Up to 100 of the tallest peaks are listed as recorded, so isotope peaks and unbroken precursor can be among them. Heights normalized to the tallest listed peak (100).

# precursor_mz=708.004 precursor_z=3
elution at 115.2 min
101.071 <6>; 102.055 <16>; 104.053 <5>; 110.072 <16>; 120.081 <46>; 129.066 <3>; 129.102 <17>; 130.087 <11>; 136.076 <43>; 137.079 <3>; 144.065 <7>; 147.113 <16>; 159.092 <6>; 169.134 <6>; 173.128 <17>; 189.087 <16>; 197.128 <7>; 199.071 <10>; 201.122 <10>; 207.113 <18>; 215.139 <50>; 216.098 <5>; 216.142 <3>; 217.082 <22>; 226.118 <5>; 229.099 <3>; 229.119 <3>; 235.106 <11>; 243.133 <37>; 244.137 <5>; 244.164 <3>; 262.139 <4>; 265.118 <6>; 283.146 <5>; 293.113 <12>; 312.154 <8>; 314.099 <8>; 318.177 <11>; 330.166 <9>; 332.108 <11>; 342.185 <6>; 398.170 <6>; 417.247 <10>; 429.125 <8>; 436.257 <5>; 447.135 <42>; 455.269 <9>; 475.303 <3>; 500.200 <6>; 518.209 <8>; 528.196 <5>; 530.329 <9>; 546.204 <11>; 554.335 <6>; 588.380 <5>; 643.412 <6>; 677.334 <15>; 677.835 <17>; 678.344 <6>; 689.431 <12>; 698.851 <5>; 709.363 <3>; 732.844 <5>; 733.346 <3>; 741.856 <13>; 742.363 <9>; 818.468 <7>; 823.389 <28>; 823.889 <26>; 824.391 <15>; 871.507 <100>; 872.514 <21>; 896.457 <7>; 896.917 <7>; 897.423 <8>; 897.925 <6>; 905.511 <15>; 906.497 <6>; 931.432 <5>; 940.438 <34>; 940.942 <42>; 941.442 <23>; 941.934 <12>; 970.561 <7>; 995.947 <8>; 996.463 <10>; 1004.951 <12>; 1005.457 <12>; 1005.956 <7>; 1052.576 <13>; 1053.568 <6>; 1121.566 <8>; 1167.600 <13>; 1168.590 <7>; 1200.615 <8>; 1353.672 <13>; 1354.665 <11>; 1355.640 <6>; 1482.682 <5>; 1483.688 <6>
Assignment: IESFYEGEDFSETLTRAK - 99%
Modified residues: none
Molecular formula: C94H140N22O34
Share of listed intensity explained: 61%
Protein: Endoplasmic reticulum chaperone BiP (HSPA5, P11021)
Protein's organism: Homo sapiens
Peak identities: immonium E = 102.055 | immonium F = 120.081 | y1-18 = 129.102 | y1-17 = 130.087 | immonium Y = 136.076 | immonium Y M+1 = 137.079 | y1 = 147.113 | int ES-28 = 189.087 | int ES-18 = 199.071 | y2-17 = 201.122 | int SF-28 = 207.113 | a2 = 215.139 | a2 M+1 = 216.142 | int ES = 217.082 | int SF = 235.106 | b2 = 243.133 | b2 M+1 = 244.137 | int YE-28 = 265.118 | int YE = 293.113 | b3-18 = 312.154 | b3 = 330.166 | int SFY = 398.170 | y4 = 475.303 | y5 = 588.380 | y12^2+ = 677.334 | y12^2+ M+1 = 677.835 | y6 = 689.431 | y13-18^2+ = 732.844 | y13-18^2+ M+1 = 733.346 | y13^2+ = 741.856 | y13^2+ M+1 = 742.363 | y7 = 818.468 | y14^2+ = 823.389 | y14^2+ M+1 = 823.889 | y14^2+ M+2 = 824.391 | y15^2+ = 896.917 | y15^2+ M+1 = 897.423 | y15^2+ M+2 = 897.925 | y8 = 905.511 | y16-18^2+ = 931.432 | y16^2+ = 940.438 | y16^2+ M+1 = 940.942 | y16^2+ M+2 = 941.442 | y17-18^2+ = 995.947 | y17^2+ = 1004.951 | y17^2+ M+1 = 1005.457 | y17^2+ M+2 = 1005.956 | y9 = 1052.576 | y10 = 1167.600 | y12 = 1353.672 | y12 M+1 = 1354.665

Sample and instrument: The sample is from Homo sapiens. Sample conditions: method: Q Exactive, LC-MS/MS. Frag. method: HCD.